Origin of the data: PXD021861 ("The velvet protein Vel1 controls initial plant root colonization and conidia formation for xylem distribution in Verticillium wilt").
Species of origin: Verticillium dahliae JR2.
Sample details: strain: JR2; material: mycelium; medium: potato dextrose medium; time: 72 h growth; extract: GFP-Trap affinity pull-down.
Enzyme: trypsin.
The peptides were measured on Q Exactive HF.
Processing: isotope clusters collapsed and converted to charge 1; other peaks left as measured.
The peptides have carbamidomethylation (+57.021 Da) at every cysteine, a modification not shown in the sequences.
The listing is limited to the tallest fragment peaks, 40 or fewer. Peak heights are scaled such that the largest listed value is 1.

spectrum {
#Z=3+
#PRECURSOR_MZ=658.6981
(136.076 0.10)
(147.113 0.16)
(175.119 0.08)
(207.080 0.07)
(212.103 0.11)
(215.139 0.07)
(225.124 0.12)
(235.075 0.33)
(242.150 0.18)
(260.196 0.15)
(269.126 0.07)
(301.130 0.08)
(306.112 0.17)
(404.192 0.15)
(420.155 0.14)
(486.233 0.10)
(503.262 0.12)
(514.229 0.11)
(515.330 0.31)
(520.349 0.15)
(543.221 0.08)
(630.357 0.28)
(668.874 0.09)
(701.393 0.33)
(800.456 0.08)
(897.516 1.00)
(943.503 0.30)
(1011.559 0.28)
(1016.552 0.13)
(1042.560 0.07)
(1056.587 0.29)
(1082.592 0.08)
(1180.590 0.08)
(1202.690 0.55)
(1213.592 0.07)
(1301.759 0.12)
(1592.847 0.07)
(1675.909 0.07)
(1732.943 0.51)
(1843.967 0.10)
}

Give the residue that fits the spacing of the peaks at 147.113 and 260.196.
Observed 113.083, residue mass 113.084, matched to leucine or isoleucine (L/I).

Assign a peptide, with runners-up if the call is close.
IQGPNYVPGRKEDLFIK
How sure: 99%
Other contenders: none in contention

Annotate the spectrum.
136.076: immonium Y
147.113: y1+
225.124: b2-NH3+
242.150: b2+
260.196: y2+
269.126: int(GPN)
520.349: y4+
1202.690: y10+
1301.759: y11+
1675.909: y14+
1732.943: y15+
1843.967: y16-NH3+